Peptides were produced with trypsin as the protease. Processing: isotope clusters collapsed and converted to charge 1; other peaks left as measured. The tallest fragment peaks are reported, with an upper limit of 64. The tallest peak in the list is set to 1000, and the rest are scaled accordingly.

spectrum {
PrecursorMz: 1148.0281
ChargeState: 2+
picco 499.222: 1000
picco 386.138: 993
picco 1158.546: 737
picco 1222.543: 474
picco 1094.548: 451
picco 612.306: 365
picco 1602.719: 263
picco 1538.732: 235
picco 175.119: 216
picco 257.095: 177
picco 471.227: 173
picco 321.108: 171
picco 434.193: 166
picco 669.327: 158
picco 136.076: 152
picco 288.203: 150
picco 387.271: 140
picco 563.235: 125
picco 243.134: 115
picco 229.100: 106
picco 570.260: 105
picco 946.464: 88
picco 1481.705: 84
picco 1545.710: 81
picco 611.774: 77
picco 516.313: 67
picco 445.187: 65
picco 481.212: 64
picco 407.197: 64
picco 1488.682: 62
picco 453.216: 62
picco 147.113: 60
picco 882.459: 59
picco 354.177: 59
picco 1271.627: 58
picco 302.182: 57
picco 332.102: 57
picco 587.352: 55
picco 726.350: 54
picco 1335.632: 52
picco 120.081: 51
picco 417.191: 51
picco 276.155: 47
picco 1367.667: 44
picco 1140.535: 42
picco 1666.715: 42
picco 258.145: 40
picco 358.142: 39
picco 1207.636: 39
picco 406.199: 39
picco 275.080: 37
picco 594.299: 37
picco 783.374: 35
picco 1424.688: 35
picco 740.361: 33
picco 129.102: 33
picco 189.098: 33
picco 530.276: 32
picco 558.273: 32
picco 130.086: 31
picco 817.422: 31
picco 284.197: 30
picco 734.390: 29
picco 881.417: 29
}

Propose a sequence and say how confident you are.
C[Carbamidomethyl]IELLGGGC[Carbamidomethyl]LPDEM[Oxidation]M[Oxidation]AEVLR (almost certain, 99%)

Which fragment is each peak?
y1 175.119, y2 288.203, y3 387.271, y4 516.313, y5 587.352, y10²⁺ 611.774, y6 734.390, y7-CH4SO 817.422, y7 881.417, y8-CH4SO 946.464, y10-CH4SO 1158.546, y10 1222.543, y11-CH4SO 1271.627, y11 1335.632, y13-CH4SO 1488.682, y14-CH4SO 1545.710, y15-CH4SO 1602.719, y15 1666.715

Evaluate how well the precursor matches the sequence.
m/z calculated: 1148.0280. Resulting error: +0.1 ppm.

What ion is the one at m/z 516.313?
m/z 516.313: y4, the last 4 residues (EVLR), charge 1+.

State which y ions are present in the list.
y1, y2, y3, y4, y5, y6, y7, y10, y11 and y15.

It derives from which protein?
Importin-5 (LOC118262844, A0A2H1V8C6, Spodoptera frugiperda), residues 786 to 805.